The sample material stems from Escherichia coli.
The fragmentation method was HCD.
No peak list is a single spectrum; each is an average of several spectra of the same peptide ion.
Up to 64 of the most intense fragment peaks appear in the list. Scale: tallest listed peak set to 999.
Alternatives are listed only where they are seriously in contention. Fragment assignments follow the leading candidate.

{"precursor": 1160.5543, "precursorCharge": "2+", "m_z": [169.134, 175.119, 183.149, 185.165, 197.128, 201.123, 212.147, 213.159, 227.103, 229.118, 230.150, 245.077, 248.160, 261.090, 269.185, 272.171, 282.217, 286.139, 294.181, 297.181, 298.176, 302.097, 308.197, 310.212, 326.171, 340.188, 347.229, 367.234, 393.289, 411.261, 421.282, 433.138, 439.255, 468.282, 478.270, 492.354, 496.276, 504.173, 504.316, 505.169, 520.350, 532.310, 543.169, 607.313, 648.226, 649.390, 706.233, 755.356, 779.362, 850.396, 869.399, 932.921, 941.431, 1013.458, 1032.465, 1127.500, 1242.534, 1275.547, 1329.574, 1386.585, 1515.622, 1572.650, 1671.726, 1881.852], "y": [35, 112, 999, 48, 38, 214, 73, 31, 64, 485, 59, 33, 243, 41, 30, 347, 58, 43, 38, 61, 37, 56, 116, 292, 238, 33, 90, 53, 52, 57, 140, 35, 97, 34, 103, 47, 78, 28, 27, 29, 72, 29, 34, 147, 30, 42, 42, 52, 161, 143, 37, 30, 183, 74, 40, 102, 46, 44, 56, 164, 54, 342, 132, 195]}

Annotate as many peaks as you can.
y2 248.160, y3 347.229, y4 478.270, y5 607.313, y7 779.362, y8 850.396, y9 1013.458, y10 1127.500, y11 1242.534, y12 1329.574, y13 1386.585, y14 1515.622, y15 1572.650, y16 1671.726, y18 1881.852, y18++ 941.431, b2 229.118, b3 326.171, b4 439.255, b6 649.390, y2-H2O 230.150, y18-NH3++ 932.921, a2 201.123, a3 298.176, a4 411.261, int(LV-CO) 185.165, int(LV) 213.159, int(EP) 227.103, int(DE) 245.077, int(EM) 261.090, int(VGE) 286.139, int(GDE) 302.097, int(PLP) 308.197, int(PLV) 310.212, int(EPL) 340.188, int(PLVG) 367.234, int(PLPL) 421.282, int(GDEM) 433.138, int(PLVGE) 496.276, int(PLPLV) 520.350

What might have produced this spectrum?
  VEPLPLVGEGSDNYAGDEMVTK [99%]

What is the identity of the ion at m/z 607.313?
At m/z 607.313: y5, corresponding to the last 5 residues (EMVTK), charge 1+.

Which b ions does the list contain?
b2, b3, b4 and b6.